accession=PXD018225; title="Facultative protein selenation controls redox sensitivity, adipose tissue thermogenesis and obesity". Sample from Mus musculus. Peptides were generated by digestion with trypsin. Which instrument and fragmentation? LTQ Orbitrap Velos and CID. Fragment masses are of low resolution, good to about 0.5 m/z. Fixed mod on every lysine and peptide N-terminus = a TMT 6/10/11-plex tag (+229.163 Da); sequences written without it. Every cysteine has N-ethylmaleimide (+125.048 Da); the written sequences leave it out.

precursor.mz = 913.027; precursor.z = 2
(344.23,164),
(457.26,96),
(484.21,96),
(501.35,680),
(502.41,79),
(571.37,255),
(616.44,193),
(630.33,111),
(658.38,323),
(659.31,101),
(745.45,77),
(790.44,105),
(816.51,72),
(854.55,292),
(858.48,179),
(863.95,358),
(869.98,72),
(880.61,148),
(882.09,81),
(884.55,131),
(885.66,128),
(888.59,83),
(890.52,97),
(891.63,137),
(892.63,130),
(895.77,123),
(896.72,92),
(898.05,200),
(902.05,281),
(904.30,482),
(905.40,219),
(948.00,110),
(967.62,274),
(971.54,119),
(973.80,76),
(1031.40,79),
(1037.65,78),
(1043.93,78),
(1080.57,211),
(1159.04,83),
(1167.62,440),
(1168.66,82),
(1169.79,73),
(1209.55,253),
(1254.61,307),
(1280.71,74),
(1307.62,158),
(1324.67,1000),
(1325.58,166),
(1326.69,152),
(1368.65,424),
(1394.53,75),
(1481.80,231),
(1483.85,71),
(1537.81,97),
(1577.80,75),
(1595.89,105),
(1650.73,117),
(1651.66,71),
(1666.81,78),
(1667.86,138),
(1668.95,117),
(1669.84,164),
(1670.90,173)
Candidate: NLNSPVLLEDNVLR
How sure: confident
Lower-ranked matches: none found
Mods: only the fixed ones | Molecular formula: C77[13C]4H138N21[15N]O25 | Calculated monoisotopic mass: 1824.0308 Da | Bonds covered: 11 of 13 | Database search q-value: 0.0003 | From protein: Phosphatidylinositol glycan anchor biosynthesis, class G (Pigg, D3Z3Y1) | Residues: 136-149 | Neutral mass: 1824.039 Da
Explained peaks:
- b1, 344.23
- b2, 457.26
- y4-NH3, 484.21
- y4, 501.35
- y4 13C, 502.41
- b3, 571.37
- y5, 616.44
- a4, 630.33
- b4, 658.38
- b4 13C, 659.31
- y6, 745.45
- b6, 854.55
- y7, 858.48
- p-H2O²⁺, 904.30
- b7, 967.62
- y8, 971.54
- b8, 1080.57
- y10, 1167.62
- y10 13C, 1168.66
- b9, 1209.55
- y11, 1254.61
- b10-NH3, 1307.62
- b10, 1324.67
- b10 13C, 1325.58
- y12, 1368.65
- y13, 1481.80
- b12, 1537.81
- b13, 1650.73
- b13 13C, 1651.66